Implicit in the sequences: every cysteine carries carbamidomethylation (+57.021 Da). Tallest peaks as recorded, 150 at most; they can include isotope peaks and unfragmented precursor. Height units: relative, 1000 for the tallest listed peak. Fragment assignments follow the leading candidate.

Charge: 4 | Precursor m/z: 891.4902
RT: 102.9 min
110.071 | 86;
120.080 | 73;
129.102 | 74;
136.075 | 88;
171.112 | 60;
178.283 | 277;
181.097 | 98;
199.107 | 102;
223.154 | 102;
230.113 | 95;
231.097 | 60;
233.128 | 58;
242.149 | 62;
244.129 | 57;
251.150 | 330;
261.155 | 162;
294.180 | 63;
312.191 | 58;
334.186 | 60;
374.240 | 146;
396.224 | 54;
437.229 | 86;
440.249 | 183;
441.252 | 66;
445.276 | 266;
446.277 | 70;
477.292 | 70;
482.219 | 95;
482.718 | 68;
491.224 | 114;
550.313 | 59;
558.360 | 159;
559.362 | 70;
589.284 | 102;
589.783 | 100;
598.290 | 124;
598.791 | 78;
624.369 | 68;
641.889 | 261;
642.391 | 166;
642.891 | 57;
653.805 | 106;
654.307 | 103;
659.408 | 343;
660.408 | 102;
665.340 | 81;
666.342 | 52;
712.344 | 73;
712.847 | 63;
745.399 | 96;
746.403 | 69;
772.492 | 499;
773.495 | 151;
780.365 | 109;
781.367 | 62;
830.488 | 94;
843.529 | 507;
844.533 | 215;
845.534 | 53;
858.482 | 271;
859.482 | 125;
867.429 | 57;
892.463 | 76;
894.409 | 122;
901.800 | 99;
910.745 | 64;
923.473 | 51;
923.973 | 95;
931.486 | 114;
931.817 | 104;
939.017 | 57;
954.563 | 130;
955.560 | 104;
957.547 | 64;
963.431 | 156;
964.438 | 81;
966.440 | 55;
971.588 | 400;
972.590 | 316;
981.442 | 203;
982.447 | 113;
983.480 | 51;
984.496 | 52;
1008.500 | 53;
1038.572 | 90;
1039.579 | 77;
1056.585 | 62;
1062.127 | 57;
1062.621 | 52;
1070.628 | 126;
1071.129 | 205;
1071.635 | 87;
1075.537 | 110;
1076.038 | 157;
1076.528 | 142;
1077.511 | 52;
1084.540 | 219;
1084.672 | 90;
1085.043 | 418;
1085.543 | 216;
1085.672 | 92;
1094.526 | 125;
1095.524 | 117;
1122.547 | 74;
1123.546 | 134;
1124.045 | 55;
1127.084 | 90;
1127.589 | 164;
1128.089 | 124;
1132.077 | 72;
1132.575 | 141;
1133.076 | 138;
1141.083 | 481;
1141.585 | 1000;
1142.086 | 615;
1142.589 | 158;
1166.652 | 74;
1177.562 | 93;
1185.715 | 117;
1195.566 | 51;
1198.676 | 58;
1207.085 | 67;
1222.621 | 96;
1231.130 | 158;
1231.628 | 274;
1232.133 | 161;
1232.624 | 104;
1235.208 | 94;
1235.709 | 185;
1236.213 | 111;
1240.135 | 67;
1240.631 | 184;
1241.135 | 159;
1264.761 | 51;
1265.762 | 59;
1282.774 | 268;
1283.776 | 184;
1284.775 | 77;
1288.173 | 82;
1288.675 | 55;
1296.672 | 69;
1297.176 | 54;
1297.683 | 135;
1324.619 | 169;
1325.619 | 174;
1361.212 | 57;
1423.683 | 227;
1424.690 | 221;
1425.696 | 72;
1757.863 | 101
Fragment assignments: 261.16 y2; 374.24 y3; 445.28 y4; 558.36 y5; 659.41 y6; 772.49 y7; 843.53 y8; 971.59 y9; 1084.67 y10; 1185.72 y11; 1282.77 y12; 641.89 y12^2; 1070.63 y20^2; 1235.21 y23^2; 251.15 b2; 437.23 b3; 550.31 b4; 665.34 b5; 780.37 b6; 894.41 b7; 981.44 b8; 491.22 b8^2; 1094.53 b9; 1195.57 b10; 598.29 b10^2; 1324.62 b11; 1423.68 b12; 712.34 b12^2; 1084.54 b19^2; 1141.08 b20^2; 1240.14 b22^2; 1296.67 b23^2; 129.10 y1-H2O; 244.13 y2-NH3; 954.56 y9-NH3; 477.29 y9-H2O^2; 1264.76 y12-H2O; 963.43 b8-H2O; 482.22 b8-H2O^2; 1177.56 b10-H2O; 589.28 b10-H2O^2; 653.81 b11-H2O^2; 1075.54 b19-H2O^2; 1132.08 b20-H2O^2; 1132.58 b20-NH3^2; 1231.13 b22-H2O^2; 1231.63 b22-NH3^2; 1288.17 b23-NH3^2; 223.15 a2; 171.11 int(PT-CO); 181.10 int(PT-H2O); 199.11 int(PT); 231.10 int(TE); 242.15 int(LQ); 294.18 int(LPT-H2O); 312.19 int(LPT); 334.19 int(PVH); 440.25 int(PTLQ); 624.37 int(PTLQAL); 110.07 H immonium; 441.25 int(PTLQ)+i; 446.28 y4+i; 482.72 b8-H2O^2+i; 559.36 y5+i; 589.78 b10-H2O^2+i; 598.79 b10^2+i; 642.39 y12^2+i; 642.89 y12^2+2i; 654.31 b11-H2O^2+i; 660.41 y6+i; 666.34 b5+i; 712.85 b12^2+i; 773.50 y7+i; 781.37 b6+i; 844.53 y8+i; 845.53 y8+2i; 955.56 y9-NH3+i; 964.44 b8-H2O+i; 972.59 y9+i; 982.45 b8+i; 1071.13 y20^2+i; 1071.64 y20^2+2i; 1076.04 b19-H2O^2+i; 1085.04 b19^2+i; 1085.54 b19^2+2i; 1085.67 y10+i; 1095.52 b9+i; 1133.08 b20-NH3^2+i; 1141.59 b20^2+i; 1142.09 b20^2+2i; 1142.59 b20^2+3i; 1232.13 b22-NH3^2+i; 1232.62 b22-NH3^2+2i; 1235.71 y23^2+i; 1236.21 y23^2+2i; 1240.63 b22^2+i; 1241.14 b22^2+2i; 1265.76 y12-H2O+i; 1283.78 y12+i; 1284.78 y12+2i; 1288.68 b23-NH3^2+i; 1297.18 b23^2+i; 1297.68 b23^2+2i; 1325.62 b11+i; 1424.69 b12+i; 1425.70 b12+2i
Candidate: HLWLDDNSLTEVPVHPLSNLPTLQALTLALNK (near certain)
Chemical formula: C162H260N42O48
Precursor mass error: +3.4 ppm
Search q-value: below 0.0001
Source protein: Leucine-rich repeat-containing G-protein coupled receptor 4 (LGR4, Q9BXB1)
Observed mass: 3561.932 Da

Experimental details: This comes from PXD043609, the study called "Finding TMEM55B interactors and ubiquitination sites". This one is from Homo sapiens. The study asks how the lysosomal protein TMEM55B coordinates cellular responses to oxidative stress. GFP-tagged TMEM55B (wild type or the PPXY-motif mutant P66A) was immunoprecipitated from U2OS cells treated with or without sodium arsenite, and the interactors and ubiquitination sites of TMEM55B were identified by mass spectrometry. Sample conditions: strain: U2OS; material: cells; genotype: overexpression of TMEM55B-GFP; extract: GFP immunoprecipitation, gel bands. enzyme=trypsin. Instrument used: Orbitrap Fusion Lumos. Fragmentation used: HCD.